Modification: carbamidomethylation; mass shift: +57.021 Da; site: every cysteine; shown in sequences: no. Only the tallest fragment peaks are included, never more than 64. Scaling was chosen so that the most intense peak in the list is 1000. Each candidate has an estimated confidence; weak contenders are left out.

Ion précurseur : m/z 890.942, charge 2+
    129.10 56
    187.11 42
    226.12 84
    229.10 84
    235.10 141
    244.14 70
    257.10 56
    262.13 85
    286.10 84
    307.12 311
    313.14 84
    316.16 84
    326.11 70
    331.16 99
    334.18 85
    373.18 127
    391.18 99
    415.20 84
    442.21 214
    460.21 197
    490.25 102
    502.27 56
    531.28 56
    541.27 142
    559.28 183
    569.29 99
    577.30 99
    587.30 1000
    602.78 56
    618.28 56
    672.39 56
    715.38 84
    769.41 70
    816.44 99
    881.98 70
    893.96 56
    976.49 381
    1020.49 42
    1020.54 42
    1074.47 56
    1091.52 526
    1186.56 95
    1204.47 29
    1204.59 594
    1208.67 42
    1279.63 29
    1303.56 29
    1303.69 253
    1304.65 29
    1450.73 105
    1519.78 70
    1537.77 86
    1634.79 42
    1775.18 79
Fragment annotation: 262.13 y2 +DK; 391.18 y3 +E; 490.25 y4 +V; 587.30 y5 +P; 816.44 y7 +TK; 976.49 y8 +C; 1091.52 y9 +D; 1204.59 y10 +I; 1450.73 y12 +FV; 1537.77 y13 +S; 331.16 b4; 577.30 b6 +FV; 1634.79 b15; 129.10 y1-H2O; 373.18 y3-H2O; 569.29 y5-H2O; 1074.47 y9-NH3; 1186.56 y10-H2O; 226.12 b3-H2O; 313.14 b4-H2O; 460.21 b5-H2O; 559.28 b6-H2O; 334.18 int VSF
Match: GSVSFVIDCTKPVEDK
Assignment confidence: almost certain, 99%
PTMs: only the fixed ones | Formula: C77H125N19O27S | Calculated mass: 1779.8713 Da | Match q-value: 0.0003 | Observed mass: 1779.869 Da | Residues whose order the peaks leave open: G1-V3, F5-V6, T10-K11

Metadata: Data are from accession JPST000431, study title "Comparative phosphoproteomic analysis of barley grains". Recorded for this sample: organism: Hordeum vulgare; material: seed embryo; extract: phosphopeptide enrichment (HAMMOC). The enzyme used for digestion was trypsin. MS instrument: TripleTOF 5600.